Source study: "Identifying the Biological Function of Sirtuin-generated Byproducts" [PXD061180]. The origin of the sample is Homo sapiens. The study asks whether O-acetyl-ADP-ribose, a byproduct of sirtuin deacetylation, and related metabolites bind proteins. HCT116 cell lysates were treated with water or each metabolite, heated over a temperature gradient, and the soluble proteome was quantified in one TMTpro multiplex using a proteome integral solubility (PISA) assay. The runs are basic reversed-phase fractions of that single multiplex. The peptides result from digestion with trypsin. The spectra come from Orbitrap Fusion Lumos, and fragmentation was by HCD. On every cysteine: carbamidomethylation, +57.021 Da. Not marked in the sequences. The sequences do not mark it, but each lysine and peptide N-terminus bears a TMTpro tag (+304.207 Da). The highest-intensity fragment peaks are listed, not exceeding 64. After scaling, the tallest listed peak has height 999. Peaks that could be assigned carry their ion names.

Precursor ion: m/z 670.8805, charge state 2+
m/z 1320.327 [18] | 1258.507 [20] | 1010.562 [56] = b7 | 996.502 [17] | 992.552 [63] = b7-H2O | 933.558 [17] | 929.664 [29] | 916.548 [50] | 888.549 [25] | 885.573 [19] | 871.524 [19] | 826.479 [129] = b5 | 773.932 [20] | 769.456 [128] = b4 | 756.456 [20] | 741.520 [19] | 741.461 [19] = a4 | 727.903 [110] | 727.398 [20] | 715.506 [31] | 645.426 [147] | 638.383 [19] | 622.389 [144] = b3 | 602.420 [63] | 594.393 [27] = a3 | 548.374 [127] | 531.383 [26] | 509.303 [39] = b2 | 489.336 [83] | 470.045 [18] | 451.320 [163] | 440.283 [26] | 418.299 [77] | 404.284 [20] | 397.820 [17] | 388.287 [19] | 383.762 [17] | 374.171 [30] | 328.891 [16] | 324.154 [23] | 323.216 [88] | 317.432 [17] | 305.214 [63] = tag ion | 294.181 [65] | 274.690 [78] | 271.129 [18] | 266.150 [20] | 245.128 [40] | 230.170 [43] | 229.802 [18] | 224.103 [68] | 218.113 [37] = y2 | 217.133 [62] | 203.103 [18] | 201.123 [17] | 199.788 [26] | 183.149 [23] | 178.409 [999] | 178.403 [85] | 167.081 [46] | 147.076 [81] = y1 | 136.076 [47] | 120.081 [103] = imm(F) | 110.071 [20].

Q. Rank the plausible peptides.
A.
1) GFLFGPSLAQ (very high, 99%)

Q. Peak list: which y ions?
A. y1 and y2.

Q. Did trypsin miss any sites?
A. The peptide contains none.

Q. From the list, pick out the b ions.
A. b2, b3, b4, b5 and b7.